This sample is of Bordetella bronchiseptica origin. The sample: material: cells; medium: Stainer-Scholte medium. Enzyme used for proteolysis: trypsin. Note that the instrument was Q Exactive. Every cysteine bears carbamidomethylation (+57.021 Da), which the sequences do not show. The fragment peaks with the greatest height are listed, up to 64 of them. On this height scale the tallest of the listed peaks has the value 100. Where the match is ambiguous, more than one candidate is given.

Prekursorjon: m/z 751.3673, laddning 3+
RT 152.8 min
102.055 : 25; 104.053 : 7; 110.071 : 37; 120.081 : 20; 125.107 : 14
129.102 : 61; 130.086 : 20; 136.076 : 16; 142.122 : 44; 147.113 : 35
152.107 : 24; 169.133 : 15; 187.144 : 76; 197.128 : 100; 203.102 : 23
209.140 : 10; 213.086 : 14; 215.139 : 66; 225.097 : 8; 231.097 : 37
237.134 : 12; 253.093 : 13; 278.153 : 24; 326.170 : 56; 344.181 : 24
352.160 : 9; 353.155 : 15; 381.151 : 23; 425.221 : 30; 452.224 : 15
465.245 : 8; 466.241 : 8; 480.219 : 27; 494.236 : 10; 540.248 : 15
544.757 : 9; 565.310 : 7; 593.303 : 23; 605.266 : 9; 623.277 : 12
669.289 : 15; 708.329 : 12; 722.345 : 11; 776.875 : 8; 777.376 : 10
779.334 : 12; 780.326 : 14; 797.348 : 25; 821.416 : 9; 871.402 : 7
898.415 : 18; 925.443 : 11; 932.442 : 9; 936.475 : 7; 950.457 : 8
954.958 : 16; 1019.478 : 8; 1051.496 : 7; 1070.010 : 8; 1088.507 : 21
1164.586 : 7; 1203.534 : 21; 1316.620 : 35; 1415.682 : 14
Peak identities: 147.113 y1 +K | 278.153 y2 +M | 425.221 y3 +F | 540.248 y4 +D | 669.289 y5 +E | 797.348 y6 +Q | 925.443 y7 +K | 1088.507 y8 +Y | 544.757 y8^2+ | 1203.534 y9 +D | 1316.620 y10 +I | 1415.682 y11 +V | 776.875 y12^2+ +H | 898.415 y15^2+ +GAD | 954.958 y16^2+ +L | 1019.478 y17^2+ +E | 1070.010 y18^2+ +T | 215.139 b2 +LT | 344.181 b3 +E | 936.475 b9 | 1164.586 b11 +ID | 129.102 y1-H2O | 130.086 y1-NH3 | 779.334 y6-H2O | 780.326 y6-NH3 | 197.128 b2-H2O | 326.170 b3-H2O | 187.144 a2 | 203.102 internal-TE-CO | 209.140 internal-HV-CO | 213.086 internal-TE-H2O | 225.097 internal-DH-CO | 231.097 internal-TE | 237.134 internal-HV | 253.093 internal-DH | 352.160 internal-DHV | 381.151 internal-GADH | 465.245 internal-DHVI | 102.055 immonium E | 104.053 immonium M | 110.071 immonium H | 120.081 immonium F | 136.076 immonium Y | 777.376 y12^2+ M+1
Sequence: LTELGADHVIDYKQEDFMK [almost certain]
Mods: none
Molecular formula: C100H154N24O33S
Explained intensity: 78%
Bond coverage: 16 of 18
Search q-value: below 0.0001
Source protein: Chlorophyll synthesis pathway protein BchC (L490_0932, A0ABR4RH52)
Species: Bordetella bronchiseptica
Precursor neutral mass: 2251.080 Da
Order not shown by the fragments: G5-D7